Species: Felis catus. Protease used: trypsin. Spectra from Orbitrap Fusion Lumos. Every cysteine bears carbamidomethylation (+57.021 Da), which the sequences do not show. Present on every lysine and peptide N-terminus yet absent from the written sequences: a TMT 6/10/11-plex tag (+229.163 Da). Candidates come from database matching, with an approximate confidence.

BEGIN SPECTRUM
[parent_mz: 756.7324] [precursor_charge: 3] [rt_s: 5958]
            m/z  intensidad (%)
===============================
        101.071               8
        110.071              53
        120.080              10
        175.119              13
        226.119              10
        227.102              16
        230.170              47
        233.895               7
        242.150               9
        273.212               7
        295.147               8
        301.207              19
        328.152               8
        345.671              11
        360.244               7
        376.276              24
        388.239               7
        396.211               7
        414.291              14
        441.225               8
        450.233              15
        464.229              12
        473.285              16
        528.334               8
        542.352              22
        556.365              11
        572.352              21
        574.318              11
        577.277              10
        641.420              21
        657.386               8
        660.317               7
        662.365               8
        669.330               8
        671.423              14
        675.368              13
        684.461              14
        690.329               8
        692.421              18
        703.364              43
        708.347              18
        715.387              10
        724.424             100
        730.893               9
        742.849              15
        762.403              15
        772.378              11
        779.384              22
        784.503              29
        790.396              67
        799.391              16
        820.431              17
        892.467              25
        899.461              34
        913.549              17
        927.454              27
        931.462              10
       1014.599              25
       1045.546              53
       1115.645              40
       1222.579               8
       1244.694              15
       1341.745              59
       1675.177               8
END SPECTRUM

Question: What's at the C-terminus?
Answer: Residue: arginine (R).

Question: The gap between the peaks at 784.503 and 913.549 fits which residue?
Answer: A residue mass of 129.043, that of glutamate (E), matches the observed gap of 129.046.

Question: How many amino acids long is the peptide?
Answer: 18 residues in total.

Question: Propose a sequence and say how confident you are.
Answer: GTWESHPETTELVVLQGR
Probability: 99%

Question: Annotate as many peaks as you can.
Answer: 175.119 y1 +R, 473.285 y4 +LQG, 572.352 y5 +V, 671.423 y6 +V, 784.503 y7 +L, 913.549 y8 +E, 1014.599 y9 +T, 1115.645 y10 +T, 1244.694 y11 +E, 1341.745 y12 +P, 388.239 b2 +GT, 574.318 b3 +W, 703.364 b4 +E, 790.396 b5 +S, 927.454 b6 +H, 464.229 b6 2+, 577.277 b8 2+ +PE, 742.849 b11 2+ +TTE, 799.391 b12 2+ +L, 662.365 y12-H2O 2+, 730.893 y13-H2O 2+, 772.378 b5-H2O, 360.244 a2, 675.368 a4, 762.403 a5, 899.461 a6, 227.102 internal PE, 242.150 internal LQ, 328.152 internal PET, 101.071 Imm-Q, 110.071 Imm-H, 230.170 tag ion

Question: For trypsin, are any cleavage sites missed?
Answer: Zero missed sites.

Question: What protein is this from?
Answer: Guanine nucleotide-binding protein-like 1 (GNL1, A0ABI7ZUY3), residues 528 to 545.

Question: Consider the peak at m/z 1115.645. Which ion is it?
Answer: mz=1115.645; ion=y10; description=the last 10 residues (TTELVVLQGR), charge 1+